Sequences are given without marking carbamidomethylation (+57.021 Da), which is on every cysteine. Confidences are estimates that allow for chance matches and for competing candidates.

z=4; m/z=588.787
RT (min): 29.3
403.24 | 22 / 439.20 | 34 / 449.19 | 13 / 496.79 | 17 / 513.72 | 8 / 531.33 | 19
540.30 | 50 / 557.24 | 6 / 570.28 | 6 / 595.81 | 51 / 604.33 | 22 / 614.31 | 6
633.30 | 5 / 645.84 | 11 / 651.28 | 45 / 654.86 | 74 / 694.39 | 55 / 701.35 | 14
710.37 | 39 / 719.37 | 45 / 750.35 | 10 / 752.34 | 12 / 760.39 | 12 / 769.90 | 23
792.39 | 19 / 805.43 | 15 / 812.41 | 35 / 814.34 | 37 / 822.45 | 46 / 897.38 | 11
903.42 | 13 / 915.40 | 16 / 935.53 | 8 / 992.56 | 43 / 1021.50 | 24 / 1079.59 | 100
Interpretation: M(+15.99)KYPDYTETQSGLQYKDLR
ID confidence: firm
Intensity explained: 84%
Bond coverage: 13 of 18
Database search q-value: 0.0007
Precursor neutral mass: 2351.119 Da
Order taken from the database: M1-Y3, P4-D5, D17-R19
Assigned peaks:
403.24: y3
439.20: b3
449.19: b7-H2O²⁺
496.79: y8²⁺
513.72: b8-H2O²⁺
531.33: y4
540.30: y9²⁺
595.81: y10-NH3²⁺
604.33: y10²⁺
645.84: y11-H2O²⁺
651.28: b5
654.86: y11²⁺
694.39: y5
710.37: y12-H2O²⁺
719.37: y12²⁺
750.35: b6-CH4SO
769.90: y13²⁺
805.43: y6-NH3
814.34: b6
822.45: y6
897.38: b7-H2O
915.40: b7
935.53: y7
992.56: y8
1079.59: y9

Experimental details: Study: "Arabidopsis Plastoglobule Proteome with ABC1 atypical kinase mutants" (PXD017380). The analysed material came from Arabidopsis thaliana. Experimental condition: strain: Col-0; time: 2.5 weeks growth; medium: soil, 16 hour photoperiod. Proteins were proteolysed with trypsin. Which instrument? Q Exactive.